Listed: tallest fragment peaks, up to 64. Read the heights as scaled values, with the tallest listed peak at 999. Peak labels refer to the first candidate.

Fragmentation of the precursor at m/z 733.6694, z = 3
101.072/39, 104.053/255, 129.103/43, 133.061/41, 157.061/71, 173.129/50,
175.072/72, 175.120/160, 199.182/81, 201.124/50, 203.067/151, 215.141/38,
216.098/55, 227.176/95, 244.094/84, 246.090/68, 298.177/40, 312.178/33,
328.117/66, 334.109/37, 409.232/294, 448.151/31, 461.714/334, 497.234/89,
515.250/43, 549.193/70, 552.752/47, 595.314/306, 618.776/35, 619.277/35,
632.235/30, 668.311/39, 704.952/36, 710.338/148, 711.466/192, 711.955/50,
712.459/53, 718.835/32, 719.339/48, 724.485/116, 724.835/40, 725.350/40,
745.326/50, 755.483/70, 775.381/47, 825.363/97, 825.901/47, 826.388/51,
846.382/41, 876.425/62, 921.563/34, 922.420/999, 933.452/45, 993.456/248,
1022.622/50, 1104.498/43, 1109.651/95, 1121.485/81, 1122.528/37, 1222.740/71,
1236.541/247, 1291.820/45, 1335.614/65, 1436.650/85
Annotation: 175.120 y1+ +R | 312.178 y2+ +H | 409.232 y3+ +P | 595.314 y4+ +W | 710.338 y5+ +D | 825.363 y6+ +D | 922.420 y7+ +P | 461.714 y7++ | 993.456 y8+ +A | 497.234 y8++ | 1236.541 y10+ +DQ | 618.776 y10++ | 1335.614 y11+ +V | 668.311 y11++ | 1436.650 y12+ +T | 718.835 y12++ | 775.381 y13++ +L | 825.901 y14++ +T | 876.425 y15++ +T | 933.452 y16++ +N | 203.067 b2+ +SD | 334.109 b3+ +M | 448.151 b4+ +N | 1104.498 y9-NH3+ | 552.752 y9-NH3++ | 632.235 b6-H2O+ | 745.326 b7-H2O+ | 175.072 a2+ | 173.129 int. TV-CO | 201.124 int. TV | 215.141 int. TL | 216.098 int. NT | 244.094 int. DQ | 246.090 int. MN | 328.117 int. PDD | 101.072 immonium Q | 104.053 immonium M | 619.277 y10++ iso1 | 719.339 y12++ iso1
Best hit: SDMNTTLTVDQAPDDWPHR, 99%
Modifications: none
Calculated monoisotopic mass: 2197.9698 Da
Explained intensity: 75%
Cleavages seen: 16 of 18
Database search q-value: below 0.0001
Taxon: Nitratidesulfovibrio vulgaris
Residues the ladder does not order: S1-D2, D10-Q11

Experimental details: Species listed for the study: Nitratidesulfovibrio vulgaris str. Hildenborough and Methanococcus maripaludis S2. Recorded for this sample: material: whole cells; medium: CCMA medium, anaerobic, 37 °C; time: stationary phase. Proteolysis was carried out with trypsin. Acquisition details: instrument Orbitrap Exploris 480, fragmentation HCD.